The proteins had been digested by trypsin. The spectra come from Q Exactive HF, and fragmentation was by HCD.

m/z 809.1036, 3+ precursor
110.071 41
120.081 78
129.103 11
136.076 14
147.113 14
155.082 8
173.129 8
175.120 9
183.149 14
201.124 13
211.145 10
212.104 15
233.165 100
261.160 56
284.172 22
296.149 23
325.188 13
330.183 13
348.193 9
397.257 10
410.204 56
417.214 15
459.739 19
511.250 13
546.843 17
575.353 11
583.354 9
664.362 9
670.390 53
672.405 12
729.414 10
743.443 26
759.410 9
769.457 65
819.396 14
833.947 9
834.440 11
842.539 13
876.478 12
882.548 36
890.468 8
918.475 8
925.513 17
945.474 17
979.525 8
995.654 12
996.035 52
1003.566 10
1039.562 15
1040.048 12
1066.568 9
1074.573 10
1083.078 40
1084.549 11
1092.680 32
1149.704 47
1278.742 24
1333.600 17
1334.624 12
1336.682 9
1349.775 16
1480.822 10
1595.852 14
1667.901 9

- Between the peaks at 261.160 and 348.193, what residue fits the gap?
  gap=87.033; residue=serine (S); residue mass=87.032

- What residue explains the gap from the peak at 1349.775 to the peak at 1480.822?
  Observed 131.047, residue mass 131.040, matched to methionine (M).

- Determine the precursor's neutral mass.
  Take the m/z, subtract 1.00728, multiply what remains by 3, and you get 2424.289 Da.

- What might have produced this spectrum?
  LFSSPNLADMAEGPLLVSSVIHK
Conf.: very likely

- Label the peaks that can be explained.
  147.11 [y1+], 284.17 [y2+], 397.26 [y3+], 583.35 [y5+], 670.39 [y6+], 769.46 [y7+], 882.55 [y8+], 1092.68 [y10+], 546.84 [y10++], 1149.70 [y11+], 575.35 [y11++], 1278.74 [y12+], 1349.78 [y13+], 1480.82 [y14+], 1595.85 [y15+], 833.95 [y16++], 996.04 [y19++], 1039.56 [y20++], 1083.08 [y21++], 261.16 [b2+], 348.19 [b3+], 759.41 [b7+], 945.47 [b9+], 1333.60 [b13+], 129.10 [y1-H2O+], 330.18 [b3-H2O+], 417.21 [b4-H2O+], 233.17 [a2+], 155.08 [int(GP)], 183.15 [int(PL-CO)], 211.15 [int(PL)], 212.10 [int(PN)], 325.19 [int(PNL)], 511.25 [int(PNLAD)], 110.07 [Imm-H], 120.08 [Imm-F]

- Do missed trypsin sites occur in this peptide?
  No missed cleavages.

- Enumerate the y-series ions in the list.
  y1, y2, y3, y5, y6, y7, y8, y10, y11, y12, y13, y14, y15, y16, y19, y20 and y21.